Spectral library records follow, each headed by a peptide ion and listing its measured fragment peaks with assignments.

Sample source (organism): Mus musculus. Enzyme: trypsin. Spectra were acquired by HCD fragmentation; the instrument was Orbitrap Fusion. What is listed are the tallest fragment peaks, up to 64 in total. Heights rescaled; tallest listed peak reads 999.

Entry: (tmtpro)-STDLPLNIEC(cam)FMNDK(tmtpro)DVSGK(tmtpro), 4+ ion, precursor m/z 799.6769
[
[104.053, 45] = M immonium
[120.081, 72] = F immonium
[173.501, 312]
[183.113, 59]
[183.150, 60] = int(LP-CO)
[200.140, 73] = int(LN-CO)
[211.145, 67] = int(LP)
[228.135, 118] = int(LN)
[230.170, 73]
[234.184, 45]
[242.114, 58]
[300.120, 84]
[305.217, 59] = intact tag
[325.188, 315] = int(PLN)
[371.195, 64]
[388.289, 79]
[392.248, 42] = b1
[399.189, 61]
[409.734, 173]
[428.731, 73]
[451.322, 250] = y1
[466.276, 55]
[477.430, 42]
[492.844, 62]
[508.344, 119] = y2
[542.376, 115]
[579.841, 125]
[595.376, 344] = y3
[606.897, 93]
[608.323, 528] = b3
[621.390, 100] = y6(2+)
[663.440, 153]
[678.903, 55] = y7(2+)
[693.412, 65] = a4
[694.442, 67] = y4
[712.970, 46]
[720.404, 67]
[721.407, 999] = b4
[735.927, 103] = y8(2+)
[740.362, 60]
[757.386, 84]
[770.488, 43]
[777.408, 48] = int(NDK(tmtpro)D)
[801.445, 81] = y9(2+)
[809.474, 53] = y5
[839.428, 88]
[856.460, 71]
[862.028, 50]
[862.529, 485]
[874.980, 121] = y10(2+)
[928.049, 44]
[931.544, 154] = b6
[954.994, 173] = y11(2+)
[969.545, 43]
[978.576, 49]
[984.673, 71]
[1010.511, 57] = y12-H2O(2+)
[1019.517, 131] = y12(2+)
[1030.479, 82]
[1045.585, 198] = b7
[1082.619, 46]
[1083.741, 45]
[1561.918, 42]
[1563.900, 59]
]
Estimated probability: 0.99

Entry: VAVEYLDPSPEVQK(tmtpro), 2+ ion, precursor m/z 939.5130
[
[102.280, 56]
[109.868, 49]
[110.599, 50]
[115.456, 45]
[115.799, 51]
[136.076, 136] = Y immonium
[137.558, 61]
[138.122, 53]
[143.118, 100] = a2
[156.475, 79]
[158.577, 62]
[165.484, 67]
[166.394, 70]
[171.113, 384] = b2
[173.495, 422]
[173.504, 351]
[190.123, 112]
[199.109, 87]
[201.124, 249]
[219.408, 70]
[225.160, 103]
[227.103, 171]
[229.119, 680]
[230.171, 120]
[236.711, 78]
[270.108, 156]
[270.181, 198] = b3
[272.715, 68]
[293.113, 98]
[300.156, 176] = int(AVE)
[305.216, 126] = intact tag
[326.172, 119] = int(LDP)
[358.162, 276]
[385.718, 98]
[388.187, 177]
[392.183, 286] = int(VEY)
[399.225, 122] = b4
[432.686, 80]
[447.408, 77]
[451.323, 473] = y1
[452.777, 159]
[463.220, 189] = int(AVEY)
[477.273, 152]
[477.310, 113]
[491.624, 87]
[534.292, 95]
[562.354, 86] = y2-NH3
[579.381, 496] = y2
[586.551, 89]
[592.880, 89]
[678.452, 263] = y3
[704.488, 82]
[764.948, 107]
[784.448, 77]
[812.556, 75]
[903.003, 120]
[904.545, 508] = y5
[955.655, 88]
[981.051, 111]
[991.576, 224] = y6
[1088.630, 999] = y7
[1096.595, 101]
[1203.658, 260] = y8
[1210.558, 82]
]
Estimated probability: 0.99

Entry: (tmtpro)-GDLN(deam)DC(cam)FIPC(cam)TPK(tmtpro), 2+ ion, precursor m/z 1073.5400
[
[117.852, 32]
[120.081, 90] = F immonium
[122.110, 35]
[123.951, 31]
[136.076, 63]
[137.500, 33]
[138.055, 84]
[146.061, 34]
[173.493, 86]
[173.502, 513]
[180.872, 46]
[185.677, 39]
[230.171, 126]
[242.060, 43]
[282.386, 42]
[282.901, 43]
[284.003, 52]
[285.064, 41]
[295.586, 49]
[305.215, 102] = intact tag
[333.448, 40]
[387.241, 49]
[401.742, 85]
[451.322, 276] = y1
[472.780, 56]
[477.266, 271] = b2
[477.401, 59]
[548.375, 775] = y2
[590.352, 125] = b3
[635.038, 51]
[645.429, 116]
[649.423, 134] = y3
[651.244, 50]
[705.376, 388] = b4
[820.405, 191] = b5
[862.484, 56]
[888.497, 58] = y5-H2O
[906.507, 999] = y5
[980.433, 107] = b6
[1019.591, 55] = y6
[1099.509, 256] = a7
[1126.516, 58]
[1127.502, 460] = b7
[1212.590, 161] = a8
[1240.588, 358] = b8
[1362.301, 55]
[1690.807, 51]
[1833.555, 56]
[1848.968, 71]
]
Estimated probability: 0.99